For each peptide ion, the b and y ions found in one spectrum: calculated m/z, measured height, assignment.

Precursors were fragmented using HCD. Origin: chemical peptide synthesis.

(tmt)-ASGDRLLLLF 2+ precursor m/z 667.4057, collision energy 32
	166.086[50] y1
	279.170[120] y2
	301.207[100] b1
	358.698[120] b5++
	388.239[30] b2
	392.254[10] y3
	415.240[60] b6++
	471.782[170] b7++
	528.324[519] b8++
	560.288[270] b4
	584.866[999] b9++
	716.389[20] b5
	774.524[320] y6
	942.557[40] b7
	946.572[60] y8
	1033.604[210] y9
	1055.641[100] b8
	1168.725[30] b9

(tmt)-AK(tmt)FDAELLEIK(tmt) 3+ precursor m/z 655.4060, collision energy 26
	329.736[20] b2++
	366.247[10] y4++
	376.276[210] y1
	403.270[20] b3++
	460.784[999] b4++
	489.360[270] y2
	496.302[80] b5++
	560.824[320] b6++
	617.366[579] b7++
	618.402[360] y3
	673.908[579] b8++
	731.486[220] y4
	738.429[509] b9++
	794.971[190] b10++
	832.505[20] y10++
	844.570[100] y5
	973.613[20] y6
	1044.650[310] y7
	1120.640[10] b6

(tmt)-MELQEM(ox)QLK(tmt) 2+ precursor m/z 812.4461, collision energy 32
	361.211[490] b1
	376.276[969] y1
	489.360[360] y2
	490.253[999] b2
	603.337[569] b3
	617.418[350] y3
	731.396[599] b4
	764.454[150] y4
	860.439[699] b5
	893.496[100] y5
	1007.474[90] b6
	1021.555[140] y6
	1134.639[140] y7
	1135.532[130] b7
	1248.617[150] b8
	1263.682[100] y8

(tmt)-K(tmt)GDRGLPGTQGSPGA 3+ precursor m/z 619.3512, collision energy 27
	244.129[999] y3
	331.161[50] y4
	380.242[40] b3++
	388.183[10] y5
	543.345[60] b6++
	670.906[20] b9++
	734.935[70] b10++
	763.446[80] b11++
	771.363[20] y9
	806.962[519] b12++

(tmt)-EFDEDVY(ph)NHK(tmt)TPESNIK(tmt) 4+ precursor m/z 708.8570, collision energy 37
	359.213[150] b1
	376.276[789] y1
	458.769[150] y6++
	489.360[270] y2
	504.636[150] y9+++
	506.281[80] b2
	542.651[40] y10+++
	603.403[220] y3
	605.950[280] b10+++
	621.308[460] b3
	623.661[50] y11+++
	639.633[280] b11+++
	656.683[110] y12+++
	687.922[490] y8++
	690.435[430] y4
	714.998[120] b13+++
	729.792[80] b9++
	750.351[180] b4
	756.451[220] y9++
	782.023[50] b15+++
	813.472[160] y10++
	819.477[150] y5
	865.378[999] b5
	908.421[60] b10++
	916.530[749] y6
	934.987[100] y11++
	964.446[290] b6
	1017.578[200] y7
	1207.476[110] b7
	1321.519[110] b8

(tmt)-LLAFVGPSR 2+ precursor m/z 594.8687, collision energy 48
	175.119[539] y1
	262.151[30] y2
	343.254[829] b1
	359.204[120] y3
	416.225[270] y4
	456.338[669] b2
	515.294[120] y5
	527.375[999] b3
	662.362[70] y6
	674.444[450] b4
	733.399[110] y7
	773.512[50] b5
	830.534[60] b6
	846.483[110] y8

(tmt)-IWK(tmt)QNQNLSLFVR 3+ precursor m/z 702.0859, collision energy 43
	175.119[939] y1
	274.187[80] y2
	343.254[999] b1
	421.256[130] y3
	443.799[190] b3++
	507.829[160] b4++
	529.334[210] b2
	534.340[80] y4
	564.850[140] b5++
	621.372[150] y5
	628.879[160] b6++
	685.901[320] b7++
	734.456[110] y6
	742.443[70] b8++
	785.959[40] b9++
	848.499[110] y7
	881.502[40] y12++
	976.557[90] y8
	1090.600[120] y9
	1218.659[180] y10

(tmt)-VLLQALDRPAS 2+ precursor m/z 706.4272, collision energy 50
	106.050[10] y1
	177.087[30] y2
	274.140[320] y3
	329.239[999] b1
	430.241[440] y4
	442.323[839] b2
	545.268[30] y5
	555.407[480] b3
	658.352[20] y6
	683.465[360] b4
	729.389[50] y7
	754.502[120] b5
	857.448[20] y8
	970.532[20] y9
	982.613[30] b7
	1083.616[30] y10

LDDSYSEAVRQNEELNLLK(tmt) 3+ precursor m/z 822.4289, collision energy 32
	229.118[140] b2
	344.145[150] b3
	376.276[789] y1
	431.177[140] b4
	489.360[999] y2
	594.241[50] b5
	602.444[310] y3
	716.487[500] y4
	743.433[250] y10++
	792.967[90] y11++
	818.858[60] b14++
	828.486[210] y12++
	893.007[220] y13++
	936.523[539] y14++
	988.963[60] b17++
	1018.055[220] y15++
	1061.571[100] y16++
	1119.084[110] y17++
	1136.522[50] b10
	1176.598[80] y18++

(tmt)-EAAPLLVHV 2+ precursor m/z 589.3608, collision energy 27
	255.145[999] y2
	354.214[130] y3
	359.213[20] b1
	430.250[30] b2
	467.298[30] y4
	501.287[140] b3
	530.821[569] b8++
	598.340[10] b4
	677.434[10] y6
	711.424[180] b5
	824.508[340] b6
	923.576[639] b7